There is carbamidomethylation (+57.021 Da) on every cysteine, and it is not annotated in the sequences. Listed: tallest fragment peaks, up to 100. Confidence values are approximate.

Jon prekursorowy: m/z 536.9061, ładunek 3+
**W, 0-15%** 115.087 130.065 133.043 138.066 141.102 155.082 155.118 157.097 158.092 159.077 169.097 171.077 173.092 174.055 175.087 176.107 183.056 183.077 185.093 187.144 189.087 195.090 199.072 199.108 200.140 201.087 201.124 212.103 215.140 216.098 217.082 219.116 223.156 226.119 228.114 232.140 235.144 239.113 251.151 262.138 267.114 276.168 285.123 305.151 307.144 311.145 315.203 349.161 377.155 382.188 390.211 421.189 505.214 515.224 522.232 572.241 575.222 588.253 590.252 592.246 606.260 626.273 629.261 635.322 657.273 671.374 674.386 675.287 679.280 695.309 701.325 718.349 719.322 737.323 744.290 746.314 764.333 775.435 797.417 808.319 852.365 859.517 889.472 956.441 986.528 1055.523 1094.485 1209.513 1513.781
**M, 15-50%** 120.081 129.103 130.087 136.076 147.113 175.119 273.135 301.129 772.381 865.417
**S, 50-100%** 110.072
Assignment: HYVDGGDFGNREDK
Chance of being right: 99%
Mods: none; Chemical formula: C68H97N21O25; Intensity explained: 44%; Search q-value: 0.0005; Neutral mass: 1607.696 Da; Cleavage: one end was not made by the enzyme; Residues the ladder does not order: H1-Y2, G9-E12
Explained peaks:
- 147.113: y(1)
- 262.138: y(2)
- 718.349: y(6)
- 865.417: y(7)
- 1094.485: y(10)
- 1209.513: y(11)
- 301.129: b(2)
- 515.224: b(4)
- 572.241: b(5)
- 629.261: b(6)
- 744.290: b(7)
- 129.103: y(1)-H2O
- 130.087: y(1)-NH3
- 701.325: y(6)-NH3
- 382.188: b(3)-H2O
- 273.135: a(2)
- 110.072: immonium H
- 120.081: immonium F
- 136.076: immonium Y

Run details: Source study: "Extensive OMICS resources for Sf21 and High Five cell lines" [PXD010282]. The study's record names Spodoptera frugiperda and Trichoplusia ni. Sample conditions: strain: Sf21; material: cells; extract: tryptic peptides, high pH reversed-phase prefractionated; method: MaxQuant Andromeda peak list, HCD FTMS. The peptides come from proteins digested with trypsin. Charge deconvolution was applied to those fragments whose charge was readable.